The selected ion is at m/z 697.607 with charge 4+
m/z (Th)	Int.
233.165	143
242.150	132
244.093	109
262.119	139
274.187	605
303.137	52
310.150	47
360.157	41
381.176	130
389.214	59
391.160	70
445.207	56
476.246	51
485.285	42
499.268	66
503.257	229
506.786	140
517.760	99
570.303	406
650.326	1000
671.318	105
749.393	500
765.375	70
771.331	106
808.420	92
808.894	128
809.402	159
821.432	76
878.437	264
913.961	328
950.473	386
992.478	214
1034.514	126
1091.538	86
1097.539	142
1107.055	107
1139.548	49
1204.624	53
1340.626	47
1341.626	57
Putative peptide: LQYAVSGLEPLSWSEDHRVSVSTAR (fairly high)
PTMs: none | Cleavages seen: 7 of 24 | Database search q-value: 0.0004 | Residues whose order the peaks leave open: L1-Q2, Y3-A4, S6-E9, P10-L11, W13-D16, H17-R25
Explained peaks: 506.786: y9++ | 765.375: y13++ | 808.894: y14++ | 913.961: y16++ | 1107.055: y20++ | 242.150: b2 | 476.246: b4 | 809.402: y14++ iso1

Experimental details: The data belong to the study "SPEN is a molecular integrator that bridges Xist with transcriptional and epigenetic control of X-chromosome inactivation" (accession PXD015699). Origin (species): Mus musculus. Sample conditions: material: nuclear extract; extract: GFP-trap immunoprecipitate. Cleavage enzyme: trypsin. Instrument = Q Exactive HF-X; fragmentation = HCD.